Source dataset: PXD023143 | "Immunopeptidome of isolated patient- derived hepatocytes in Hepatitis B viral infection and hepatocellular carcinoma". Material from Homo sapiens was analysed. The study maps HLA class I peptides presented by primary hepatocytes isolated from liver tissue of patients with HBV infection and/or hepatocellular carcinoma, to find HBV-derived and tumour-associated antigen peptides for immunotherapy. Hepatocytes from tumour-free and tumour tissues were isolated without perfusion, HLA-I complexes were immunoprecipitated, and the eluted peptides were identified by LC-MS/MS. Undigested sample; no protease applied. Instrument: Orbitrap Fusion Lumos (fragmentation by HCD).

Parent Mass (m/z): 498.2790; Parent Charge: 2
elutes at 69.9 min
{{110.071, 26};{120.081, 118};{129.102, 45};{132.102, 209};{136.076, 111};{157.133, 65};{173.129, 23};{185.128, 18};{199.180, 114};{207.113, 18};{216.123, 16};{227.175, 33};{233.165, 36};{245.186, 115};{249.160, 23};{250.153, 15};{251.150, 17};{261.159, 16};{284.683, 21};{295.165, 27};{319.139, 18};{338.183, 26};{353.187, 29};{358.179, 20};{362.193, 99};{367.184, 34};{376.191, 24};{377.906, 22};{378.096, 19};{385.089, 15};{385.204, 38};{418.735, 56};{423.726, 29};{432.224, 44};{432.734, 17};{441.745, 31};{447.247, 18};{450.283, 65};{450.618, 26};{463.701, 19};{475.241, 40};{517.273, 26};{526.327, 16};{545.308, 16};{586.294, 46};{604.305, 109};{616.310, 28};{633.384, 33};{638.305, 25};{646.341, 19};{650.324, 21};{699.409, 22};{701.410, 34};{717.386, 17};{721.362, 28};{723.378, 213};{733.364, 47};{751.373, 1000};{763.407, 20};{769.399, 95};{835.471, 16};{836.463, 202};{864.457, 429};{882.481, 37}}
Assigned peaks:
120.081	immonium F
132.102	y1
233.165	int FL-CO
245.186	y2
261.159	int FL
367.184	b7-H2O²⁺
376.191	b7²⁺
423.726	b8-H2O²⁺
432.734	b8²⁺
517.273	b5
586.294	b6-H2O
604.305	b6
723.378	a7
733.364	b7-H2O
751.373	b7
836.463	a8
864.457	b8
Call: TSRATSFLL, firm
PTMs: none
Formula: C44H74N12O14
Source protein: Dolichyl-diphosphooligosaccharide--protein glycosyltransferase subunit 1 (RPN1, P04843)
Protein positions: 63-71
Protein's organism: Homo sapiens
Precursor neutral mass: 994.543 Da
Order not fixed by the main ion series: T1-T5
Further peaks fit a co-eluting peptide: LLSHLHYL/2 at m/z 498.29, with b2 227.175, y2 295.165, y3 432.224, y4 545.308, b6 701.410, y6 769.399, y7 882.481